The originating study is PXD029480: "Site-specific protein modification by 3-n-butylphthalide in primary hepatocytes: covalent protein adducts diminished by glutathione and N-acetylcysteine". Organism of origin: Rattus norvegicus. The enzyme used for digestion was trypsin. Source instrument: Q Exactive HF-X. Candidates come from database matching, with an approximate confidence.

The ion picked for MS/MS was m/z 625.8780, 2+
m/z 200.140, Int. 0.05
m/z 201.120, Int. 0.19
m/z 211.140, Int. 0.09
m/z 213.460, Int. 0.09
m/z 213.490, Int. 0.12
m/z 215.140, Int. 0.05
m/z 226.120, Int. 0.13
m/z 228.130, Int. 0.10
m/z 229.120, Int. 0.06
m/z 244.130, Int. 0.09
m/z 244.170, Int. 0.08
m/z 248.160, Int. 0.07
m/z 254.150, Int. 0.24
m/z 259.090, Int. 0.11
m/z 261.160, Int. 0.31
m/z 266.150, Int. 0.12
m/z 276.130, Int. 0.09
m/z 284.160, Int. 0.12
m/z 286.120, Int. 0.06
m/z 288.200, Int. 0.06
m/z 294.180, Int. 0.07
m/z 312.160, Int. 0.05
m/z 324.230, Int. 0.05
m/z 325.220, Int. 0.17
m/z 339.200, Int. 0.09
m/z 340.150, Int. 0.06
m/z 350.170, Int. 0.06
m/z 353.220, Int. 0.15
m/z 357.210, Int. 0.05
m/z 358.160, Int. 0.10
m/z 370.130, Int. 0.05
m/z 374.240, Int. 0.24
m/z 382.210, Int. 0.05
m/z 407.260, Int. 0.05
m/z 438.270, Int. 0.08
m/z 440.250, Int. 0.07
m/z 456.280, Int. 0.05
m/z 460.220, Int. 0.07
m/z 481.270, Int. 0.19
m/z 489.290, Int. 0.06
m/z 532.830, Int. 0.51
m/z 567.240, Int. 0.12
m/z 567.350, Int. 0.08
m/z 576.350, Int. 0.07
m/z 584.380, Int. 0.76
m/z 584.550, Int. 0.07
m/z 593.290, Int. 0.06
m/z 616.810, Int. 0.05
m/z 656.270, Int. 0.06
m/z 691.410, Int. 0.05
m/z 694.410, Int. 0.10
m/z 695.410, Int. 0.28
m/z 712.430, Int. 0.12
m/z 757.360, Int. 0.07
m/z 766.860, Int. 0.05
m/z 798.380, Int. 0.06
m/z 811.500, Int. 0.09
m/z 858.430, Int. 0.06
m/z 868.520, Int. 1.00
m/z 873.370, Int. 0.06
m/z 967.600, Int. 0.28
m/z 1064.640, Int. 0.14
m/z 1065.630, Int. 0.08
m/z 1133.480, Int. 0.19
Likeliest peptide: VSPVGVQPILNK (confidence 0.99)
PTMs: none
Elemental formula: C57H99N15O16
Calculated mass: 1249.7394 Da
Precursor error: +1.6 ppm
Intensity explained: 61%
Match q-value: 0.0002
Observed mass: 1249.741 Da
Peptide ends: one end was not made by the enzyme
Residues whose order the peaks leave open: P8-I9, N11-K12
Fragment assignments:
  868.520 y8
  584.380 y5
  532.830 y10++
  261.160 y2
  967.600 y9
  695.410 y6-NH3
  254.150 int. PVG
  374.240 y3
  353.220 int. PVGV
  1064.640 y10
  226.120 int. QP
  266.150 b3-H2O
  284.160 b3
  712.430 y6
  811.500 y7
  339.200 int. QPI
  244.130 y2-NH3
  438.270 int. VQPI
  567.350 y5-NH3
  440.250 b5
  576.350 y11++
  324.230 int. PIL
  357.210 y3-NH3
  382.210 int. GVQP